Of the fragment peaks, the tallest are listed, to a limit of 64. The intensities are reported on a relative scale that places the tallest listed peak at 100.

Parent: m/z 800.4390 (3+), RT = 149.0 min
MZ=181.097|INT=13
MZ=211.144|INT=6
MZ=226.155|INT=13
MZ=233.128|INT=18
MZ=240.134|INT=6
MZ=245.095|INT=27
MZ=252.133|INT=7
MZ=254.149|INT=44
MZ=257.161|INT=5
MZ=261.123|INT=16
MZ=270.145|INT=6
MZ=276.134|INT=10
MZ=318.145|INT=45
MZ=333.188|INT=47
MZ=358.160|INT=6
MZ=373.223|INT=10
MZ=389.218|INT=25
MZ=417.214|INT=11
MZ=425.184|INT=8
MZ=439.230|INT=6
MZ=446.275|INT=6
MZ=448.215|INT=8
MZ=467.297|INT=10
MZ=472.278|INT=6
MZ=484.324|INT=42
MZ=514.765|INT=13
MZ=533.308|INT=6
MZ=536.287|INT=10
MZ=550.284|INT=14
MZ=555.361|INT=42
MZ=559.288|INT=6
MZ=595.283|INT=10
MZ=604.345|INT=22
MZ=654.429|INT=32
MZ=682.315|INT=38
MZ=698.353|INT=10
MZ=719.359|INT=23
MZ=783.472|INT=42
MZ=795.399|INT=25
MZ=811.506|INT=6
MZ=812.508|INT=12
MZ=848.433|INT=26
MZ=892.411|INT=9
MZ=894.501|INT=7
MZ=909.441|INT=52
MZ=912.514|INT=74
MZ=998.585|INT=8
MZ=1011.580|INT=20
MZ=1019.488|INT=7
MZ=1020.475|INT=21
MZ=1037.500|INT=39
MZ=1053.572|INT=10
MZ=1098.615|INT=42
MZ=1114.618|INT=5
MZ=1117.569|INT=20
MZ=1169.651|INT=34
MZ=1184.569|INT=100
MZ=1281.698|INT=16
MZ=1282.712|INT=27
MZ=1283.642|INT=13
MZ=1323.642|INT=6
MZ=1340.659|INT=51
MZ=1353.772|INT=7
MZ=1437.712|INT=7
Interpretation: KVFASAPM[Oxidation]PTAIASVEEVAPIVR, 0.99
Modifications: oxidation on M8 | Formula: C108H179N27O32S | Theoretical neutral mass: 2398.2930 Da | Precursor error: +0.9 ppm | Organism: Chlorobaculum tepidum | Neutral mass: 2398.295 Da | Order taken from the database: K1-A4, P7-M8, P9-T10, P20-R23
Peak assignments: 912.514 = y_8 | 783.472 = y_7 | 1098.615 = y_10 | 555.361 = y_5 | 484.324 = y_4 | 1169.651 = y_11 | 654.429 = y_6 | 848.433 = b_8 | 604.345 = b_6 | 1117.569 = b_11 | 1011.580 = y_9 | 550.284 = b_11-18^2 | 514.765 = b_10-18^2 | 467.297 = y_4-17 | 1053.572 = b_11-64 | 252.133 = internal PTA-18 | 894.501 = y_8-18 | 1353.772 = y_13 | 533.308 = b_5 | 446.275 = b_4 | 211.144 = b_2-17 | 559.288 = b_11^2 | 270.145 = internal PTA | 358.160 = internal VEE | 257.161 = y_2-17

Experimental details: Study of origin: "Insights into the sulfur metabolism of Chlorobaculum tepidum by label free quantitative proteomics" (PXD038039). Biological source: Chlorobaculum tepidum TLS. Digestion was done with trypsin. Acquired with HCD fragmentation.